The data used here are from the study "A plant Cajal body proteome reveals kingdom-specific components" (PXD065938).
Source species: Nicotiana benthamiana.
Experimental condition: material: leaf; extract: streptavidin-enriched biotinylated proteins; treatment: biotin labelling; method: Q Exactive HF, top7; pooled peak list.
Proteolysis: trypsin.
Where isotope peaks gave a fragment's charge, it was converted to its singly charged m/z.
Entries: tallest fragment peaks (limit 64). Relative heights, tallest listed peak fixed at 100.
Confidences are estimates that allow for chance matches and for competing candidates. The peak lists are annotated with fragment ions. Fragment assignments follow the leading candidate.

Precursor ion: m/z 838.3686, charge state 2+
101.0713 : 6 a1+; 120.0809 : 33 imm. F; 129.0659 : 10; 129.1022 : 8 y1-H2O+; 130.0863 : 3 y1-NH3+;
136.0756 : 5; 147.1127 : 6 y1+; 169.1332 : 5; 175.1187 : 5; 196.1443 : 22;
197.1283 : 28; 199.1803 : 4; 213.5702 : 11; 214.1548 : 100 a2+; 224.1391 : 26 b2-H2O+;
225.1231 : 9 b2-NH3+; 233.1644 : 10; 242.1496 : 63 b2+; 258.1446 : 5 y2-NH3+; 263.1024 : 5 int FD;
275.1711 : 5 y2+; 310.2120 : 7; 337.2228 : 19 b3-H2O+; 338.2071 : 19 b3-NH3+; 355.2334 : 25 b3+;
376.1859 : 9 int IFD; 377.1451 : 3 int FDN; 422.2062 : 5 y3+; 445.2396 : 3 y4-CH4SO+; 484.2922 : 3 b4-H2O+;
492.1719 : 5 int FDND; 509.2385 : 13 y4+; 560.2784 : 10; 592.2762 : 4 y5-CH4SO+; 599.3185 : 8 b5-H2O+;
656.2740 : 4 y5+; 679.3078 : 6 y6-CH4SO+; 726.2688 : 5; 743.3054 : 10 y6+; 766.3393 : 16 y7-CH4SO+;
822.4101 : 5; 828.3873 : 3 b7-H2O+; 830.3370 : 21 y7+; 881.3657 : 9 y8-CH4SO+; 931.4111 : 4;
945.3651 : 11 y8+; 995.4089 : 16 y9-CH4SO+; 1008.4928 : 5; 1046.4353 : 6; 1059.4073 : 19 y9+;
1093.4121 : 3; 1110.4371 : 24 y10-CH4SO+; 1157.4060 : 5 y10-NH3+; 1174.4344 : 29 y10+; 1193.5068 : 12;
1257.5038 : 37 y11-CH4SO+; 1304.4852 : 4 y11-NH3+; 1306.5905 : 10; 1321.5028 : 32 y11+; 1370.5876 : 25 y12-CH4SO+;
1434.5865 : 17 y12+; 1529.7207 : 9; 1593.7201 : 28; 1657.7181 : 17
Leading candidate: QIIFDNDSSM[Oxidation]SM[Oxidation]QK
Conf.: high, 99%
Alternative assignments: nothing close
Mods: oxidation on M10 and oxidation on M12 | Theoretical neutral mass: 1674.7229 Da | Error: -0.2 ppm | Bonds covered: 12 of 13 | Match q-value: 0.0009 | Measured neutral mass: 1674.723 Da | Order taken from the database: Q1-I2